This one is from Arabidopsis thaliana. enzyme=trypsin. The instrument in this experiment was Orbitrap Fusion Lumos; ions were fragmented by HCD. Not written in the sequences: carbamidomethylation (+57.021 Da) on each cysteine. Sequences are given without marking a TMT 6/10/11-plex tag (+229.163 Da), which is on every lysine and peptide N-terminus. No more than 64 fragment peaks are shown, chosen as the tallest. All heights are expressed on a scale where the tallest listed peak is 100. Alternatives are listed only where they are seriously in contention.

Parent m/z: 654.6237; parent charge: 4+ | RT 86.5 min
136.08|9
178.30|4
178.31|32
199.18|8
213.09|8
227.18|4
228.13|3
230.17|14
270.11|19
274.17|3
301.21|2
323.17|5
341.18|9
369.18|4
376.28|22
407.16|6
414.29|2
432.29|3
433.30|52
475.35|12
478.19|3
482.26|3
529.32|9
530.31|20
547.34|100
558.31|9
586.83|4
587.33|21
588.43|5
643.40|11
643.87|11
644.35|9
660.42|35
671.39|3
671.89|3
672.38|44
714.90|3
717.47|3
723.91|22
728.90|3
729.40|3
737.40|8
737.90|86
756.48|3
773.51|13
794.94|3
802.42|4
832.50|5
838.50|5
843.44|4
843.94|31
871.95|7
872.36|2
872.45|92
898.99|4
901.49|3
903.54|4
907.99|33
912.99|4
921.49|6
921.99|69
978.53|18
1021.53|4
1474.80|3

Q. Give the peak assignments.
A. 376.28 [y(1)], 433.30 [y(2)], 547.34 [y(3)], 274.17 [y(3)++], 660.42 [y(4)], 773.51 [y(5)], 301.21 [b(1)], 414.29 [b(2)], 529.32 [b(3)], 644.35 [b(4)], 587.33 [b(7)++], 643.87 [b(8)++], 672.38 [b(9)++], 1474.80 [b(10)], 737.90 [b(10)++], 843.94 [b(12)++], 872.45 [b(13)++], 921.99 [b(14)++], 978.53 [b(15)++], 530.31 [y(3)-NH3], 643.40 [y(4)-NH3], 756.48 [y(5)-NH3], 728.90 [b(10)-H2O++], 912.99 [b(14)-H2O++], 199.18 [internal-LI-CO], 213.09 [internal-PD], 227.18 [internal-LI], 228.13 [internal-IN], 270.11 [internal-PDG], 369.18 [internal-PDGV], 482.26 [internal-PDGVL], 230.17 [tag ion], 729.40 [b(10)-H2O++ 13C]

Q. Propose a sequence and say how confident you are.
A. ALDDGKDLGMPDGVLINGK [almost certain, 99%]